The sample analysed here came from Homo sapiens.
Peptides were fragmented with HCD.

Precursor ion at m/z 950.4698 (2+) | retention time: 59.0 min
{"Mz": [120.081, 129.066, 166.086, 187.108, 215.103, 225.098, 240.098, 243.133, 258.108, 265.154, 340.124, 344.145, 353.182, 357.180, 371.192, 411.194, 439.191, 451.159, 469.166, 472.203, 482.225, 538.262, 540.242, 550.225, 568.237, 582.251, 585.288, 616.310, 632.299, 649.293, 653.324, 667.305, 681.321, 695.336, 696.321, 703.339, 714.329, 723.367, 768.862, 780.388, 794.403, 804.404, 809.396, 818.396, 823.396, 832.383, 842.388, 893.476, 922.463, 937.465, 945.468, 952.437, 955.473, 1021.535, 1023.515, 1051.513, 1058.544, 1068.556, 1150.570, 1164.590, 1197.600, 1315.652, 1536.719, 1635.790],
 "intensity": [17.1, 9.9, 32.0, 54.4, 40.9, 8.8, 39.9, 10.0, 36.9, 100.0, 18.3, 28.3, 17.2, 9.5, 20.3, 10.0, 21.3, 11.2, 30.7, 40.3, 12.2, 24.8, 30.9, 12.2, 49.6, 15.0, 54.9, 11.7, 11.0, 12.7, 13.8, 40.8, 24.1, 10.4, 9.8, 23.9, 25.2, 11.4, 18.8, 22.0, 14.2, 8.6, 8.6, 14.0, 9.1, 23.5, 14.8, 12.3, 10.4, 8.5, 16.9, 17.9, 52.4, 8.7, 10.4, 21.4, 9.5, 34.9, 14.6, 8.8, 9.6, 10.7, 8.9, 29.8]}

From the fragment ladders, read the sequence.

The precursor ion (m/z 950.4698, charge 2+) has a neutral mass of 1898.925 Da.

For the y series, read from the C-terminus and start from water plus a proton (19.018):
y1 166.086: +147.068 = F
y2 265.154: +99.068 = V
y 616.310: +351.156 = an unread stretch
y 703.339: +87.029 = S
y 832.383: +129.044 = E
y 945.468: +113.085 = L/I
y 1058.544: +113.076 = L/I
y 1315.652: +257.108 = a gap that may be A + W, or E + Q (this step gives no order)
Subtract the last y ion from the whole peptide (MH+): 584.28 = an unread stretch

Start at 1.007 (a proton) and follow the b series from the N-terminus:
b2 215.103: +214.096 = a gap that may be D + V (this step gives no order)
b3 344.145: +129.042 = E
b4 472.203: +128.058 = Q
b5 585.288: +113.085 = L/I
b6 714.329: +129.041 = E
b7 842.388: +128.059 = Q
b8 955.473: +113.085 = L/I
b9 1068.556: +113.083 = L/I
b10 1197.600: +129.044 = E
b 1536.719: +339.119 = an unread stretch
b 1635.790: +99.071 = V
Going from the last b ion to the whole peptide (MH+ minus water): 246.13 = a gap that may be F + V (this step gives no order)

Across the two ladders, b 1536.719 to the complement of y 616.310: 252.09 = a gap that may be D + H (this step gives no order)

Partial sequence: {214.096}EQLEQLLES{252.09}VVF. L is written for L/I.

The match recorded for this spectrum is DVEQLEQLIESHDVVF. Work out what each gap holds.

214.096 = DV (calculated 214.095)
252.09 = HD (calculated 252.086)
Whole peptide: calculated 1898.926 Da, measured 1898.925.

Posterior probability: 0.99
Peak annotations: 166.086 = y1; 265.154 = y2; 616.310 = y5; 703.339 = y6; 832.383 = y7; 945.468 = y8; 1058.544 = y9; 1315.652 = y11; 215.103 = b2; 344.145 = b3; 472.203 = b4; 585.288 = b5; 714.329 = b6; 842.388 = b7; 955.473 = b8; 1068.556 = b9; 1197.600 = b10; 1536.719 = b13; 768.862 = b13^2+; 1635.790 = b14; 818.396 = b14^2+; 696.321 = b6-H2O; 937.465 = b8-H2O; 809.396 = b14-H2O^2+; 187.108 = a2; 225.098 = internal SH; 240.098 = internal EQ-H2O; 243.133 = internal LE; 258.108 = internal EQ; 340.124 = internal SHD; 353.182 = internal EQL-H2O; 371.192 = internal EQL; 439.191 = internal SHDV; 469.166 = internal ESHD; 120.081 = imm F